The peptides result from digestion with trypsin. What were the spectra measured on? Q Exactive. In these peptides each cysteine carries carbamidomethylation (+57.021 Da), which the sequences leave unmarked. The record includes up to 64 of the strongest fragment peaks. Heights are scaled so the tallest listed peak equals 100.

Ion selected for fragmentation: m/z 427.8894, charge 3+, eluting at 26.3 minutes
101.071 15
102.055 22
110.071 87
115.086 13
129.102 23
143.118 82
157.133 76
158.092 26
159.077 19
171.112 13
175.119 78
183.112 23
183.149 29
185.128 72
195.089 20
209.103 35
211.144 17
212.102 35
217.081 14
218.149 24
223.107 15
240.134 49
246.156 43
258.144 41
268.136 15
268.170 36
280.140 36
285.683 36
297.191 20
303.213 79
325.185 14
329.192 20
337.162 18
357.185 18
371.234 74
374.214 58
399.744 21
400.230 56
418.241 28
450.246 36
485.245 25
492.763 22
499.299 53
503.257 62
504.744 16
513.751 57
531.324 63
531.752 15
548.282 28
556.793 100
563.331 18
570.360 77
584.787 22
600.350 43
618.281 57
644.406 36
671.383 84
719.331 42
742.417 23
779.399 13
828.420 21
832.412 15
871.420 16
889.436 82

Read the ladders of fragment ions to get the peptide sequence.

Precursor at m/z 427.8894 and 3+, hence neutral mass 1280.646 Da.

y series (read from the C-terminus; start 19.018, water plus a proton):
y1 175.119: +156.101 = R
y2 246.156: +71.037 = A
y3 374.214: +128.058 = Q
y4 503.257: +129.043 = E
y5 618.281: +115.024 = D
y6 719.331: +101.050 = T
y7 832.412: +113.081 = L/I
y8 889.436: +57.024 = G
Step from the final y ion to the whole peptide (MH+): 392.22 = a stretch that the mass alone does not identify

b series, reading in from the N-terminus, initial value a proton (1.007):
b2 185.128: +184.121 = maybe A + L/I; order not shown
b 450.246: +265.118 = maybe H + Q; order not shown
b 563.331: +113.085 = L/I
b 779.399: +216.068 = maybe D + T, or E + S; order not shown

Given the precursor mass, the b ion at 185.128 and the y ion at 889.436 break bonds that are 208.10 apart: maybe A + H; order not shown

Together the steps give [184.121 Da][208.10 Da]GLTDEQAR, with each open stretch written as its mass. L = Leu or Ile.

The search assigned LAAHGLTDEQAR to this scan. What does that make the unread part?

The gap of 184.121 is LA, calculated 184.121.
The gap of 208.10 is AH, calculated 208.096.
Its calculated mass is 1280.647 Da, and the precursor gives 1280.646.

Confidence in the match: very strong, 99%
What each peak is: 101.071 Q immonium, 102.055 E immonium, 110.071 H immonium, 157.133 a2, 158.092 y1-NH3, 175.119 y1, 185.128 b2, 246.156 y2, 280.140 AAH internal, 337.162 AAHG internal, 357.185 y3-NH3, 374.214 y3, 450.246 b5, 485.245 y4-H2O, 503.257 y4, 504.744 y9-H2O++, 513.751 y9++, 563.331 b6, 584.787 y11++, 618.281 y5, 719.331 y6, 779.399 b8, 832.412 y7, 871.420 y8-H2O, 889.436 y8
Another precursor seems to contribute: LAATVAPGR, 2+, precursor 428.26. Ions: 329.192 y3, 400.230 y4, 499.299 y5, 671.383 y7, 742.417 y8